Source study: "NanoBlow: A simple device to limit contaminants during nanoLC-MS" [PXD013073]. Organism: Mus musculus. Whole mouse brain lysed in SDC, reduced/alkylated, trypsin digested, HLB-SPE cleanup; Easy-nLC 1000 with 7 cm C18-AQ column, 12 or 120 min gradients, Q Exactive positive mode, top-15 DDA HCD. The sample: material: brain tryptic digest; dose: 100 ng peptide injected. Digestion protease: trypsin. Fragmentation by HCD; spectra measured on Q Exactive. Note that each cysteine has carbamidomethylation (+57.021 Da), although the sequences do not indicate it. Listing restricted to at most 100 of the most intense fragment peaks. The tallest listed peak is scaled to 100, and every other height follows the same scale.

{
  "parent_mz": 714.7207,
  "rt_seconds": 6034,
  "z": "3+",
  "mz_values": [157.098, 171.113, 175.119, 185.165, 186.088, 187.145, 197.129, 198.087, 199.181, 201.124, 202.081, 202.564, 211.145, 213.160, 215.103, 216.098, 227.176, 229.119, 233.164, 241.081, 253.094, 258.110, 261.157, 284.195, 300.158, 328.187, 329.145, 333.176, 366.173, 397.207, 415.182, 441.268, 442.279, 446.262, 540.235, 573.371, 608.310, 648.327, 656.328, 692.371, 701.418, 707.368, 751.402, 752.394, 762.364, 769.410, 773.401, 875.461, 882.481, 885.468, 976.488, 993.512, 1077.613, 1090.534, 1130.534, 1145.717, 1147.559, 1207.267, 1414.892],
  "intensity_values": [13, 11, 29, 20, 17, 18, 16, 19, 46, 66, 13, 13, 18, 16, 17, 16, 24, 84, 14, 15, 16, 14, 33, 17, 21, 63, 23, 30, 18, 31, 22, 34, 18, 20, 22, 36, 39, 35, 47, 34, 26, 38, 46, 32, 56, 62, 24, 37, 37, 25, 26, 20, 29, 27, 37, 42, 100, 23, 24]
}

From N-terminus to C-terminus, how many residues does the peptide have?
20 residues.

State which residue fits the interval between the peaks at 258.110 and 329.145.
Gap of 71.035 observed, consistent with residue mass 71.037 for alanine (A).

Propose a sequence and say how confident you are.
1) QEAIDVLLLGNTLNSDLADK: 99%

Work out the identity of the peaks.
y3 at 333.18 | y4 at 446.26 | y6 at 648.33 | y7 at 762.36 | y8 at 875.46 | y9 at 976.49 | y10 at 1090.53 | y11 at 1147.56 | b2 at 258.11 | b3 at 329.15 | b6 at 656.33 | b7 at 769.41 | b8 at 882.48 | y11-NH3 at 1130.53 | b2-NH3 at 241.08 | b5-NH3 at 540.24 | b7-H2O at 751.40 | b7-NH3 at 752.39 | internal LLG at 284.20 | internal AID at 300.16 | internal IDV at 328.19 | internal DLAD at 415.18 | internal IDVL at 441.27

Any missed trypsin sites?
Missed sites: 0.

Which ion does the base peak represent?
m/z 1147.559: y11, the last 11 residues (GNTLNSDLADK), charge 1+.

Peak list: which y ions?
y3, y4, y6, y7, y8, y9, y10 and y11.